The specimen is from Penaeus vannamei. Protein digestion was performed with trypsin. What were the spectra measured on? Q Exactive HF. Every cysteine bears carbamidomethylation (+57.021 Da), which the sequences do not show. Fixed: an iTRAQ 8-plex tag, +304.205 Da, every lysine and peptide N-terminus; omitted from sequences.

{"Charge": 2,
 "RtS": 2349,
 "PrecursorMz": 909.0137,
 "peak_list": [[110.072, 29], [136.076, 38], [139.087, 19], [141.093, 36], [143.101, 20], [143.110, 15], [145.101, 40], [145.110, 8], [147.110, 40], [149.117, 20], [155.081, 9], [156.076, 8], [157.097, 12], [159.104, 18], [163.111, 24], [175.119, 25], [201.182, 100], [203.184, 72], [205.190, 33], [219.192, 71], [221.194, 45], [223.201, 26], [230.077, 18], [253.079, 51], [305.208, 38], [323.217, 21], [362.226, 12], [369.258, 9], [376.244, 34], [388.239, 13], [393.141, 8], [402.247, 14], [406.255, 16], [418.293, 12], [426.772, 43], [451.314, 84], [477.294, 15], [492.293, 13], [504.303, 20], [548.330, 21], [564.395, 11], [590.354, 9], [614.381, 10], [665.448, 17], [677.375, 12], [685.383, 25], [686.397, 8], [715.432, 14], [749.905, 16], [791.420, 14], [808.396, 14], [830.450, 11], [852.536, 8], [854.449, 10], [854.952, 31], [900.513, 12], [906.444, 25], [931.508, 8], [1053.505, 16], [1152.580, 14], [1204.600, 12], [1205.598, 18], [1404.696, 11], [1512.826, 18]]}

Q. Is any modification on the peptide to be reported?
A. Negative.

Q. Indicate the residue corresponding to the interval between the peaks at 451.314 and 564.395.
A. A difference of 113.081 is observed; it matches leucine or isoleucine (L/I), residue mass 113.084.

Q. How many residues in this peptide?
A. 11 residues in total.

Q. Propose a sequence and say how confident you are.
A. TAAENDFVTLK (99%)

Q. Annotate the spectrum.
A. intact tag = 305.21, b1 = 406.26, y1 = 451.31, b2 = 477.29, b3 = 548.33, y2 = 564.40, y3 = 665.45, b4 = 677.38, b5 = 791.42, parent-NH3(2+) = 900.51, b6 = 906.44, b7 = 1053.51, b8 = 1152.58

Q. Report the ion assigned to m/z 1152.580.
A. m/z 1152.580 is labelled b8, which refers to the first 8 residues (TAAENDFV), charge 1+.